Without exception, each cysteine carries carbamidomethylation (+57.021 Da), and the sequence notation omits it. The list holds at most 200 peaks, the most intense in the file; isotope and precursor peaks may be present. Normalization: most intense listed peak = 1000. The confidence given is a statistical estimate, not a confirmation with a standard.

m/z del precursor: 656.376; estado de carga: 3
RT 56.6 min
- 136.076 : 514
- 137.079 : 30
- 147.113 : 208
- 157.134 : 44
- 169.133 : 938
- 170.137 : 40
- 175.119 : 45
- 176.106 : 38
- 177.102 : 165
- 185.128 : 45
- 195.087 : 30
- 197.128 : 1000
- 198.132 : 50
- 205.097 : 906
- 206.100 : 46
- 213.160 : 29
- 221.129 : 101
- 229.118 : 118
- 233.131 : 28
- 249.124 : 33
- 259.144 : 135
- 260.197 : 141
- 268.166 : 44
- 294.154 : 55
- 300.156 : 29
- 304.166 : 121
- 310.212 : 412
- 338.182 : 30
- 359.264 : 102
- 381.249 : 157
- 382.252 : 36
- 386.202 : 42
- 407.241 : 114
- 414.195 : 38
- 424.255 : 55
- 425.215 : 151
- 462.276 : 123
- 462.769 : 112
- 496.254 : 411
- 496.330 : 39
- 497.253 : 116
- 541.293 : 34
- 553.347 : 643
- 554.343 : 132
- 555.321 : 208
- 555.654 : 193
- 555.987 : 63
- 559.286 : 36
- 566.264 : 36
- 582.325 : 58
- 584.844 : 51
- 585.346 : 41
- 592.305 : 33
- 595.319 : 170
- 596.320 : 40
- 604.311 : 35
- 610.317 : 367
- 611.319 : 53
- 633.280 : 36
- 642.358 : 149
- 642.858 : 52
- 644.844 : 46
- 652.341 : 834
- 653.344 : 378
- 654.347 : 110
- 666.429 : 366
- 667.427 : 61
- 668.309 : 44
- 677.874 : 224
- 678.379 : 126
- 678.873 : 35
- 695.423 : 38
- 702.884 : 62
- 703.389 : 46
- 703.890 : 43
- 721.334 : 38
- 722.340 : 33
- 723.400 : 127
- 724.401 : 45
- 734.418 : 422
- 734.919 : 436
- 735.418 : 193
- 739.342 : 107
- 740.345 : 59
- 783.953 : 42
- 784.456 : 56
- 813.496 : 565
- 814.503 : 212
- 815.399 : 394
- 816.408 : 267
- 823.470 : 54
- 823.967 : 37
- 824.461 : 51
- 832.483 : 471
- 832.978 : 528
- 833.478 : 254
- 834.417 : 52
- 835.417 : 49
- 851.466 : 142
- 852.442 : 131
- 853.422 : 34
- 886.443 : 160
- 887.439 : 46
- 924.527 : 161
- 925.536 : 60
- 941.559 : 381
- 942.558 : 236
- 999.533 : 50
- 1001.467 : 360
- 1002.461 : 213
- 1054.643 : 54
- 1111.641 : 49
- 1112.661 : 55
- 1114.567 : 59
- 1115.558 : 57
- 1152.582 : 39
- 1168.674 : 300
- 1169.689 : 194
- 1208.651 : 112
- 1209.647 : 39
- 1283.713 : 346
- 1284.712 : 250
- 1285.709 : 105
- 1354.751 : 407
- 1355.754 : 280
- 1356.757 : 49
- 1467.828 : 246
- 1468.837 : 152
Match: FGVPVIADGGIQFIGHVIK
Reliability: 99%
Chemical formula: C94H147N23O23 | Calculated monoisotopic mass: 1966.1040 Da | Bond coverage: 16 of 18 | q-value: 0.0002 | Precursor neutral mass: 1966.106 Da | Residues the ladder does not order: F1-G2
Peak annotations: y1 147.113 | int IA-CO 157.134 | int VP-CO 169.133 | int VP-CO isotope 170.137 | a2 177.102 | int IA 185.128 | int GH 195.087 | int VP 197.128 | int VP isotope 198.132 | b2 205.097 | b2 isotope 206.100 | int VI 213.160 | y2 260.197 | int GHV 294.154 | int IAD 300.156 | b3 304.166 | int PVI 310.212 | y3 359.264 | int PVIA 381.249 | int PVIA isotope 382.252 | int IGHV 407.241 | y8-NH3++ 462.769 | y4 496.330 | y5 553.347 | y16+++ 555.321 | y16+++ isotope 555.654 | y16+++ 2nd isotope 555.987 | y11++ 584.844 | y11++ isotope 585.346 | y12++ 642.358 | y12++ isotope 642.858 | y6 666.429 | y6 isotope 667.427 | y13++ 677.874 | y13++ isotope 678.379 | y14++ 734.418 | y14++ isotope 734.919 | y14++ 2nd isotope 735.418 | y15++ 783.953 | y15++ isotope 784.456 | y7 813.496 | y7 isotope 814.503 | y16-H2O++ 823.470 | y16-H2O++ isotope 823.967 | y16++ 832.483 | y16++ isotope 832.978 | y16++ 2nd isotope 833.478 | y8-NH3 924.527 | y8-NH3 isotope 925.536 | y8 941.559 | y8 isotope 942.558 | y9 1054.643 | y11 1168.674 | y12 1283.713 | y12 isotope 1284.712 | y12 2nd isotope 1285.709 | y13 1354.751 | y13 isotope 1355.754 | y13 2nd isotope 1356.757 | y14 1467.828 | y14 isotope 1468.837

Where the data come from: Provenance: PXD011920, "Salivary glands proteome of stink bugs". Sample details: material: salivary glands (mature females); extract: soluble protein, trypsin digest. The digesting enzyme was trypsin. The experiment used Q Exactive Plus as its mass spectrometer.